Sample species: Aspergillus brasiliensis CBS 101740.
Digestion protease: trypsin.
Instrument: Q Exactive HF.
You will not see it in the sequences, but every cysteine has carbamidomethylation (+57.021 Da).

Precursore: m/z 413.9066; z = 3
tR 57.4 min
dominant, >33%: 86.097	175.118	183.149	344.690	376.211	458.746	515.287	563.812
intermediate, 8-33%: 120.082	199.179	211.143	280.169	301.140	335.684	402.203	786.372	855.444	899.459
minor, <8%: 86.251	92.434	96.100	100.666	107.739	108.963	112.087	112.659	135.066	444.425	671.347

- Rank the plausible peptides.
    IPILDELRDR 99%

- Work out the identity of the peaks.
  y1 175.118, y4++ 280.169, y5++ 344.690, y6++ 402.203, y7++ 458.746, y8++ 515.287, y9++ 563.812, y9+++ 376.211, b2 211.143, y5-NH3 671.347, y5-H2O++ 335.684, y6-NH3 786.372, y7-NH3 899.459, a2 183.149, immonium L/I 86.097, immonium R-NH3 112.087